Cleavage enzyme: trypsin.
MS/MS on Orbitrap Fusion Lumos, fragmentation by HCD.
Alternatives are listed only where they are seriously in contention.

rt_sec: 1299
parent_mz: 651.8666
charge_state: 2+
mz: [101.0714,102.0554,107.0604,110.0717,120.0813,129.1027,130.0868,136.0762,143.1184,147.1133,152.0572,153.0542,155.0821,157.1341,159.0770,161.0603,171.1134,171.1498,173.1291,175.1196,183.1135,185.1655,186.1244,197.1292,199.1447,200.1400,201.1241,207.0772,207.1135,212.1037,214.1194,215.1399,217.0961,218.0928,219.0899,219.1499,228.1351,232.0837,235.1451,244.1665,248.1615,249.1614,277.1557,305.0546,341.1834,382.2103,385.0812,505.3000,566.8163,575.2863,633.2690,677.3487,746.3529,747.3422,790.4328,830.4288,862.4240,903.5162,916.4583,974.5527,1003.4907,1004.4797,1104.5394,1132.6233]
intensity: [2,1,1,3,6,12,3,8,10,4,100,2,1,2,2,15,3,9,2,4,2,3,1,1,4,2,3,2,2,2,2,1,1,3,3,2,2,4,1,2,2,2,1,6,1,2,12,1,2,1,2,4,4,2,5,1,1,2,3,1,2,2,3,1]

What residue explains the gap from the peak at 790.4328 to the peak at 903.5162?
The spacing of 113.0834 matches leucine or isoleucine (L/I), whose residue mass is 113.0841.

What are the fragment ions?
* 147.1133 = y(1) +K
* 248.1615 = y(2) +T
* 505.3000 = y(4) +KE
* 677.3487 = y(6) +GD
* 790.4328 = y(7) +L
* 903.5162 = y(8) +I
* 974.5527 = y(9) +A
* 1132.6233 = y(11) +GT
* 566.8163 = y(11)(2+)
* 171.1134 = b(2) +GI
* 228.1351 = b(3) +G
* 129.1027 = y(1)-H2O
* 130.0868 = y(1)-NH3
* 382.2103 = b(5)-H2O
* 143.1184 = a(2)
* 200.1400 = a(3)
* 102.0554 = immonium E

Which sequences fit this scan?
GIGTAILGDKETK
Reliability: almost certain
Likely interfering peptide: VVTSGIIC(+57.02)DNPK (2+, m/z 651.84): b(2) 199.1447, y(2) 244.1665, y(5) 633.2690, y(6) 746.3529, y(8) 916.4583, y(9) 1003.4907, y(10) 1104.5394